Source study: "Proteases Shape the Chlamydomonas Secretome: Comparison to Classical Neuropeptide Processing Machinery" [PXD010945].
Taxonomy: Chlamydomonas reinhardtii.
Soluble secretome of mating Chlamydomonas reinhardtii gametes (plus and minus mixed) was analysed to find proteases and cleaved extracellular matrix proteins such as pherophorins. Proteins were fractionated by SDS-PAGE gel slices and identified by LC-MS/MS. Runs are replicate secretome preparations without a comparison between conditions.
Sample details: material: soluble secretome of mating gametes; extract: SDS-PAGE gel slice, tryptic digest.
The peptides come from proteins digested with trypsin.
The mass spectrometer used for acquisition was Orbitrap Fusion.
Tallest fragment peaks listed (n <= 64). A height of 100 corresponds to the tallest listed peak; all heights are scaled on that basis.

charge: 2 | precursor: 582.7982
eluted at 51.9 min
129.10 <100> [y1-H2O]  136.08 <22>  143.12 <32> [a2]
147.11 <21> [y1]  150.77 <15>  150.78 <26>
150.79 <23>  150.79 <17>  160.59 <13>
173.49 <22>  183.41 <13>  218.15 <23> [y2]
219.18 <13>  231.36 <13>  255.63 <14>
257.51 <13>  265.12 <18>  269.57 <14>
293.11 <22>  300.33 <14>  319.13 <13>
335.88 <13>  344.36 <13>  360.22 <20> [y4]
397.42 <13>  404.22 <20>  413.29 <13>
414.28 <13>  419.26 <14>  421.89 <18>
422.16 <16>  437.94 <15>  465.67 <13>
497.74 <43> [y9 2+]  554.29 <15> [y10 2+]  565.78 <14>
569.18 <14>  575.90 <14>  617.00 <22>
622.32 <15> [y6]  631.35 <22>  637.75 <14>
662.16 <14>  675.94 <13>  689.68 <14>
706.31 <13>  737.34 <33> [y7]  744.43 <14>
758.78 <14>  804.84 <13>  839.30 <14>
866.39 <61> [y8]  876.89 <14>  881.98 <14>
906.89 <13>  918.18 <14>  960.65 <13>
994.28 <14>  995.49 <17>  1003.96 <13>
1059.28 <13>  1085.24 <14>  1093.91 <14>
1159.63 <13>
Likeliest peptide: GLKEDFDAAAK (confidence 99%)
Modifications: none
Calculated mass: 1163.5823 Da
Explained intensity: 31%
Bonds covered: 8 of 10
Protein match: Uncharacterized protein (CHLRE_02g118850v5, A8JGS4)
Position in protein: 2-12
Taxon: Chlamydomonas reinhardtii
Neutral mass: 1163.582 Da